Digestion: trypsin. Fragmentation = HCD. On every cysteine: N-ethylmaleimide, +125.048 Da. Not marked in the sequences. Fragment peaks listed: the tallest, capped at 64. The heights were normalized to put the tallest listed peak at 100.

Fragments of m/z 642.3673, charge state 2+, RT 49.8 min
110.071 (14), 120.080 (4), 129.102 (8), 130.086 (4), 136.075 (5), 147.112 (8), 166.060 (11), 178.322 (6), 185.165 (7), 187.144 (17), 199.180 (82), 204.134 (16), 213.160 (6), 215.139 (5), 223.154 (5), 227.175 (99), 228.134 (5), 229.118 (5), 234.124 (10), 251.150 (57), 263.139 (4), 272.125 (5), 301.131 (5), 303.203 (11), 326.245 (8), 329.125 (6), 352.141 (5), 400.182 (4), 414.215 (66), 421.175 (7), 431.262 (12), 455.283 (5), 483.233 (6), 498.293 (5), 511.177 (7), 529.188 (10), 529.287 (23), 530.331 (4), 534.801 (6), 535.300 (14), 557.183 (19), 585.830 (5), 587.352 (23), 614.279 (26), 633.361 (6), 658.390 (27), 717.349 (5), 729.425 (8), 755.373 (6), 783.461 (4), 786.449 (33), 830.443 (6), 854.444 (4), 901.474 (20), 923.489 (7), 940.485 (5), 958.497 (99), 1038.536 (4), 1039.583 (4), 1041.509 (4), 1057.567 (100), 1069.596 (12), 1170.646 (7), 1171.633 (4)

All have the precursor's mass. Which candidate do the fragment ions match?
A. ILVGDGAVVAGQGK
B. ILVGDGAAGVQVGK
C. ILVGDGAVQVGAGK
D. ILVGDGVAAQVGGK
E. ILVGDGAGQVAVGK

B (ILVGDGAAGVQVGK). b and y ions with a match: 14 for A, 18 for B, 15 for C, 13 for D and 15 for E.

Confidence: almost certain
Peak annotations: 129.102 (y1-18); 130.086 (y1-17); 147.112 (y1); 185.165 (internal LV-28); 199.180 (a2); 204.134 (y2); 213.160 (internal LV); 227.175 (b2); 228.134 (internal VQ); 272.125 (internal VGD); 303.203 (y3); 326.245 (b3); 431.262 (y4); 498.293 (b5); 529.287 (y12^2); 530.331 (y5); 585.830 (y13^2); 587.352 (y6); 633.361 (precursor-18^2); 658.390 (y7); 729.425 (y8); 786.449 (y9); 901.474 (y10); 940.485 (y11-18); 958.497 (y11); 1057.567 (y12); 1170.646 (y13)